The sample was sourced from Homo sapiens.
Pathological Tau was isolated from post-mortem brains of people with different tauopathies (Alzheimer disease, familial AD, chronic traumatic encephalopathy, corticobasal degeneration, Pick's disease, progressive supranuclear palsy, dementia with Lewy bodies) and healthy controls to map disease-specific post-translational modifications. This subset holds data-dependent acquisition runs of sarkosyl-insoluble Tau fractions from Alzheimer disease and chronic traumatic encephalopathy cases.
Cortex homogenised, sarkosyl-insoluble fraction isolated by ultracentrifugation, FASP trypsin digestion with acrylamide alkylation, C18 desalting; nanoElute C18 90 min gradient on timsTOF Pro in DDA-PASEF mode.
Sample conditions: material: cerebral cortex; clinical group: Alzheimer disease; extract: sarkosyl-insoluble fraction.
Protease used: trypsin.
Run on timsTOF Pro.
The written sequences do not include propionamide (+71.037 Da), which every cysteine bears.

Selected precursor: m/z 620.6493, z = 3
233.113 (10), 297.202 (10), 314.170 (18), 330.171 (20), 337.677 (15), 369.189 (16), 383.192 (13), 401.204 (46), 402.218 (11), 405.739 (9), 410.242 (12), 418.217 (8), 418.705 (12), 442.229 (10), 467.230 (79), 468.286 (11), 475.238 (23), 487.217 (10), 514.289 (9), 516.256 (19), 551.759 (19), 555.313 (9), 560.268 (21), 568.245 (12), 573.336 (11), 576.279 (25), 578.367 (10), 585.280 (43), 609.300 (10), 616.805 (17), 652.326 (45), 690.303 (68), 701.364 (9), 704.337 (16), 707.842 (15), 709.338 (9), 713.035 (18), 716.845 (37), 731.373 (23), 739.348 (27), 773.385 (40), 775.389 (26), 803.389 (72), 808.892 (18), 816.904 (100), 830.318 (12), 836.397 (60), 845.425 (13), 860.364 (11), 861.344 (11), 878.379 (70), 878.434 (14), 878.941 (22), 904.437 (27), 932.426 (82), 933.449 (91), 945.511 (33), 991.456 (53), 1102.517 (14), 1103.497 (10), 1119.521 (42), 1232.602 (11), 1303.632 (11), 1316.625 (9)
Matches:
1) NLSLEAIQLCDRDGNK, 99%
Elemental formula: C76H130N24O28S
Error: +2.9 ppm
Explained intensity: 37%
Measured neutral mass: 1858.926 Da
Peak assignments:
y6	704.337
y7	878.379
y8	991.456
y9	1119.521
y9++	560.268
y10	1232.602
y10++	616.805
y11	1303.632
y11++	652.326
y12++	716.845
y13++	773.385
y14++	816.904
y7-H2O	860.364
y7-NH3	861.344
y9-NH3++	551.759
y12-H2O++	707.842
b4-H2O	410.242
LEA internal	314.170
SLEA internal	401.204
EAIQ internal	442.229